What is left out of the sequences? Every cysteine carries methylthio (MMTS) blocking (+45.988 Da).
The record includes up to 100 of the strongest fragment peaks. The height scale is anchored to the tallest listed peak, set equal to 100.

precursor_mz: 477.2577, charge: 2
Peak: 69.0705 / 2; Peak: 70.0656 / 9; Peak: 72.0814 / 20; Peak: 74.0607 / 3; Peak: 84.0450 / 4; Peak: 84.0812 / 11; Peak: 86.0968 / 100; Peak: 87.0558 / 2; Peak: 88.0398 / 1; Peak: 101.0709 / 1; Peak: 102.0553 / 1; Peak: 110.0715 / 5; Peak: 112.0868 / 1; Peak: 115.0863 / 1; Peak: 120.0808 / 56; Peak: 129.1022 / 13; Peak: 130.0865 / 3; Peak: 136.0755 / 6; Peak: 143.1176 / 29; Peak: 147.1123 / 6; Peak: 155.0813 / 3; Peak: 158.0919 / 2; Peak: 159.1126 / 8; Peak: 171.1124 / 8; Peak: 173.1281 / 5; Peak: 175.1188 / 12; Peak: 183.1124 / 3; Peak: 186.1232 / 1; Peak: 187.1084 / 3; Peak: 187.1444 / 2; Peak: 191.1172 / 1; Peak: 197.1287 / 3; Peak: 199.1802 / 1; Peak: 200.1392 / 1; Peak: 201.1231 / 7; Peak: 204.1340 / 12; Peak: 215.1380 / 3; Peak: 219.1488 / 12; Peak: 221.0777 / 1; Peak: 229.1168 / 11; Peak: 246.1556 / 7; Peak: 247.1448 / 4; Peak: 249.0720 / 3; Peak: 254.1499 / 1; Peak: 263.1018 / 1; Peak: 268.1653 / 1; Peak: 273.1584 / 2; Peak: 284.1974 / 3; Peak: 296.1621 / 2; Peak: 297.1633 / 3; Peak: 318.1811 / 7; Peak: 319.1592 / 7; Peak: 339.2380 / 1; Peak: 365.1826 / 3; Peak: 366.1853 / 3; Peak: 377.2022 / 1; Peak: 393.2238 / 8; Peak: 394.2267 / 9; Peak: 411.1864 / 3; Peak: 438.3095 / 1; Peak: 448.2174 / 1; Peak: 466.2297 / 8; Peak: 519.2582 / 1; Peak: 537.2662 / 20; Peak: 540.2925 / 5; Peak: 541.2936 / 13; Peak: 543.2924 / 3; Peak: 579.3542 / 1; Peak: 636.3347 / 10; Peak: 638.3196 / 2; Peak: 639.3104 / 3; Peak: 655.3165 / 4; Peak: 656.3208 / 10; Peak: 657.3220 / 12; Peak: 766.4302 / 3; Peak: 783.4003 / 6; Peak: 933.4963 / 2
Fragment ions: 147.11 = y1; 204.13 = y2; 319.16 = y3; 466.23 = y4; 537.27 = y5; 636.33 = y6; 783.40 = y7; 171.11 = b2; 318.18 = b3; 129.10 = y1-H2O; 130.09 = y1-NH3; 186.12 = y2-H2O; 187.11 = y2-NH3; 448.22 = y4-H2O; 143.12 = a2; 219.15 = FV-CO internal; 247.14 = FV internal; 263.10 = FN(+0.98) internal; 72.08 = immonium V; 84.08 = immonium K-NH3; 86.10 = immonium L/I; 120.08 = immonium F
Putative peptide: GLFVAFN(+0.98)GK
ID confidence: almost certain
Elemental formula: C46H68N10O12
Monoisotopic mass: 952.5018 Da
Error: -1.0 ppm
Bond coverage: 7 of 8
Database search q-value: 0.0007
Protein: rRNA biogenesis protein RRP5 (RRP5, Q05022)
Organism: Saccharomyces cerevisiae
Precursor neutral mass: 952.501 Da
Residues whose order the peaks leave open: G1-L2

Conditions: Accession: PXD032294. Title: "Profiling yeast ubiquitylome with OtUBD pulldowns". The sample under study is from Saccharomyces cerevisiae. Recorded for this sample: material: whole cell lysate, affinity pulldown eluate; medium: YPD; time: mid-exponential phase. Proteolysis was carried out with trypsin. The measurements were made on Q Exactive.